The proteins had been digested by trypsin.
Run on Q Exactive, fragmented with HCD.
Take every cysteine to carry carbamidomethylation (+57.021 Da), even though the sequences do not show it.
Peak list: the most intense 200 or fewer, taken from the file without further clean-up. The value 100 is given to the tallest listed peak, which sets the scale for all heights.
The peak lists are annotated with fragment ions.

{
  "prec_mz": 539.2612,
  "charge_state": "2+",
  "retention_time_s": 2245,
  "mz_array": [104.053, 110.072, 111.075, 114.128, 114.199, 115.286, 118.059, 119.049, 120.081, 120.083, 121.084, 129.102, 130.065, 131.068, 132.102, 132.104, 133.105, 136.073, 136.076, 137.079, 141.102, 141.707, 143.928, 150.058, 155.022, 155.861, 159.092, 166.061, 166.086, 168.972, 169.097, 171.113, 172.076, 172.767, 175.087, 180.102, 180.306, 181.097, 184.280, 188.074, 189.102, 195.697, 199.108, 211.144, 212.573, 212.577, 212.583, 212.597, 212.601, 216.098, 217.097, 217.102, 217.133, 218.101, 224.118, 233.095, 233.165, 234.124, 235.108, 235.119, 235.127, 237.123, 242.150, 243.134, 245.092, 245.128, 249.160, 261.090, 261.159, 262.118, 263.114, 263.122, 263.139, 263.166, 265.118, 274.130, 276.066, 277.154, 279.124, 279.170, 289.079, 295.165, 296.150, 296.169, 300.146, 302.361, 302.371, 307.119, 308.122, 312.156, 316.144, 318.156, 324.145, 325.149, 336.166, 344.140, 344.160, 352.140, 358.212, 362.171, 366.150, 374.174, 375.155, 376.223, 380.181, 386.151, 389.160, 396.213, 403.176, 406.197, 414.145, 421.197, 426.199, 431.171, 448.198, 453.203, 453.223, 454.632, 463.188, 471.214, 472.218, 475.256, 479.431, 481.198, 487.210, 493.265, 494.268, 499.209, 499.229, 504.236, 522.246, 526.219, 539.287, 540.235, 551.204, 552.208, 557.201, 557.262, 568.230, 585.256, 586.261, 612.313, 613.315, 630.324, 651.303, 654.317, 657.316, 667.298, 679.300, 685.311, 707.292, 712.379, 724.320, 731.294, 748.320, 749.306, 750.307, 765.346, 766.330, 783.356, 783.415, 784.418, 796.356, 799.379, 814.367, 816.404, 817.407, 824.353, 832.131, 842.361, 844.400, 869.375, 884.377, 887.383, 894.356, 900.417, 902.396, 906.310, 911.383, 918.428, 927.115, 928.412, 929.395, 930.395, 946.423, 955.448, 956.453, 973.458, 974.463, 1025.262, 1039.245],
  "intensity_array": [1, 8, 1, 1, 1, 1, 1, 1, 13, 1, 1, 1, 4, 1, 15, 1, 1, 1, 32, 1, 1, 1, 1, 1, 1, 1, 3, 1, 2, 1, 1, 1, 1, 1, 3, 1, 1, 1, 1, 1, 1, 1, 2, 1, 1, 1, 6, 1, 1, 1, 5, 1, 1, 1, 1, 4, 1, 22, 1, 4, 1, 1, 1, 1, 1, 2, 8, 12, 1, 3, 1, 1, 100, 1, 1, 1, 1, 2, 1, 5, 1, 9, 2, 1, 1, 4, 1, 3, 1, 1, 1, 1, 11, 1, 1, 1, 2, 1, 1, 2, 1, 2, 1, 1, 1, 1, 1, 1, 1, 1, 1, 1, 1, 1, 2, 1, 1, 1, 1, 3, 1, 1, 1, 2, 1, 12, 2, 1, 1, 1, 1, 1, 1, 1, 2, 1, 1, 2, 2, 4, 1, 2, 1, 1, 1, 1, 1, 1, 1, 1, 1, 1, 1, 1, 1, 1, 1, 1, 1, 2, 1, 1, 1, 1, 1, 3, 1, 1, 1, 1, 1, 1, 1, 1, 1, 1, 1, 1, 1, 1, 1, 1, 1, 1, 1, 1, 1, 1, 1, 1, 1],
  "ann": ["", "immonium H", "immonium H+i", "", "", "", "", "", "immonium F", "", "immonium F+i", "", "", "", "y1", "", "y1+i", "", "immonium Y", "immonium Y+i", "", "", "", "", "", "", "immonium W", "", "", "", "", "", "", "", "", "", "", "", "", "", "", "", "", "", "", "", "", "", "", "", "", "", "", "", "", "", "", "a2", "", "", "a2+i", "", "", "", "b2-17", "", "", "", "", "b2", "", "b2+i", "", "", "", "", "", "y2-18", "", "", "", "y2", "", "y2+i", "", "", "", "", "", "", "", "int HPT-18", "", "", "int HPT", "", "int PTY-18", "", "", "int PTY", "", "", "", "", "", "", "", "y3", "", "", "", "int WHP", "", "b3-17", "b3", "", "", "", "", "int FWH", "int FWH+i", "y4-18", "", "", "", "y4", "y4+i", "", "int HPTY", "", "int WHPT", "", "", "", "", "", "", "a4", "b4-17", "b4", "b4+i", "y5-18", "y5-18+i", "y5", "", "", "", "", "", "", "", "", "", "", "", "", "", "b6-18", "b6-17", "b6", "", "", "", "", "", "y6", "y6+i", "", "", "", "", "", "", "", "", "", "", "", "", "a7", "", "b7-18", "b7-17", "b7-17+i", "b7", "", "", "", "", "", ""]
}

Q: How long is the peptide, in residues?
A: Residues: 8.

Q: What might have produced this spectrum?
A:
  NFWHPTYL (0.99)

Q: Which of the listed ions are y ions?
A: y1, y2, y3, y4, y5 and y6.